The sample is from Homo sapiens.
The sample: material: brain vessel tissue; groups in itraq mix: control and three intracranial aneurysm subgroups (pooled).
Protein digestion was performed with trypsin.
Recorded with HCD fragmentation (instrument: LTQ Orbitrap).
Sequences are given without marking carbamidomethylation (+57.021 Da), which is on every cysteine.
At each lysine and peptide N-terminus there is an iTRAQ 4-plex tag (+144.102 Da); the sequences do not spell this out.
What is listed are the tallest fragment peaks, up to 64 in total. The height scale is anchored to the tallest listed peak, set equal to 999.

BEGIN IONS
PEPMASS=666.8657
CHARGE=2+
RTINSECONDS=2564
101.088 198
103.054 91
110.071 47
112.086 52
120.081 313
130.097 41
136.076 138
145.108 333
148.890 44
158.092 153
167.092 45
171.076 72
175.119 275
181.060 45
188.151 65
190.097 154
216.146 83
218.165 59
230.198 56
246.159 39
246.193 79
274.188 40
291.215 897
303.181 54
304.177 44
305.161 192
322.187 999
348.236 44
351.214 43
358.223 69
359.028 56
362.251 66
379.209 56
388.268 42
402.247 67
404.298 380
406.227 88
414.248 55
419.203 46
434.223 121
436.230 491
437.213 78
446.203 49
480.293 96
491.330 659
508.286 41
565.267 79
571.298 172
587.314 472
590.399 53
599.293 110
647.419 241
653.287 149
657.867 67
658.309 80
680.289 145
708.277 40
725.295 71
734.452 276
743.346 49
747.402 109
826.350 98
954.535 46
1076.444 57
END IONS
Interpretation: AYGYSGVSLK
Match probability: 90%
Other possibilities: none
Explained intensity: 44%
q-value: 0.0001
Protein match: Thrombospondin-2 (THBS2, P35442)
Organism: Homo sapiens
Precursor neutral mass: 1331.717 Da
Residues whose order the peaks leave open: none
Peak assignments: 136.076: Y immonium, 145.108: whole tag, 188.151: a1, 216.146: b1, 274.188: y1-17, 291.215: y1, 351.214: a2, 379.209: b2, 404.298: y2, 436.230: b3, 491.330: y3, 571.298: a4, 590.399: y4, 599.293: b4, 647.419: y5, 657.867: precursor-18^2, 734.452: y6, 743.346: b6, 954.535: y8